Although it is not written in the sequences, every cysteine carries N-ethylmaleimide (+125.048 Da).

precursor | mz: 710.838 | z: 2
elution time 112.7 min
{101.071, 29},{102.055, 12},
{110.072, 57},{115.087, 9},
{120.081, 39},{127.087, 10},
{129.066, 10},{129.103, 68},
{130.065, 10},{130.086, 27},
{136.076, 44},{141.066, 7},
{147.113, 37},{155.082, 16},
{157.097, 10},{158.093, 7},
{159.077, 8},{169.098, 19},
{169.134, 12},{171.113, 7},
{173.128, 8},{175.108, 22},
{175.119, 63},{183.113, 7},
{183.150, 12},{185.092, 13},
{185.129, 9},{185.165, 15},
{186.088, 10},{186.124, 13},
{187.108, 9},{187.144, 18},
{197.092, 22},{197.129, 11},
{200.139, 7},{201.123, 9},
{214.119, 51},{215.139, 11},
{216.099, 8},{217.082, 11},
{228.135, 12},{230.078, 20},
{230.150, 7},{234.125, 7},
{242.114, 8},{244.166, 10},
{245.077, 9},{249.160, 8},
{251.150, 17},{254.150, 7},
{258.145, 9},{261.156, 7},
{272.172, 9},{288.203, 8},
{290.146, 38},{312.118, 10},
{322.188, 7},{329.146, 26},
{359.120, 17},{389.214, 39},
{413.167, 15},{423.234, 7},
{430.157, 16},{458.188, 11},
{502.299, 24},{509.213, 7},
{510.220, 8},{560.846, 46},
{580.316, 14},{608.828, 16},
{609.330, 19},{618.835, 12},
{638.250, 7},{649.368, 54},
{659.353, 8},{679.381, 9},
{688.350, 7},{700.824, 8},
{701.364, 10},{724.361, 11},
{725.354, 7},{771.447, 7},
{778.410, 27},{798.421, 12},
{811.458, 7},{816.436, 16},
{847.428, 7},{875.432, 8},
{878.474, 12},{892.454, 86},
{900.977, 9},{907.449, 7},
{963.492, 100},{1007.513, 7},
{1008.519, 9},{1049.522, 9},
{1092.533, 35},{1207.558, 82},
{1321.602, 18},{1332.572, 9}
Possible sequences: {"VNDEANEFLVDR": "99%"}
Modifications: none
Calculated mass: 1419.6630 Da
Measured neutral mass: 1419.661 Da
Marked peaks: E immonium = 102.055; F immonium = 120.081; y1-NH3 = 158.093; y1 = 175.119; AN internal = 186.088; a2 = 186.124; b2-NH3 = 197.092; b2 = 214.119; DE-CO internal = 217.082; ND internal = 230.078; DE internal = 245.077; y2 = 290.146; b3-NH3 = 312.118; b3 = 329.146; NDE internal = 359.120; y3 = 389.214; NDEA internal = 430.157; b4 = 458.188; y4 = 502.299; y5 = 649.368; y6 = 778.410; y7-NH3 = 875.432; y7 = 892.454; y8 = 963.492; y9 = 1092.533; y10 = 1207.558; y11 = 1321.602

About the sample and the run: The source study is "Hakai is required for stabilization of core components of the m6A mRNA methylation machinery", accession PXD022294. In terms of species, the sample is from Drosophila melanogaster. Sample conditions: strain: S2R+; material: cells; genotype: control knockdown (lacZ dsRNA). The protease used was trypsin. These are HCD spectra acquired on Q Exactive Plus.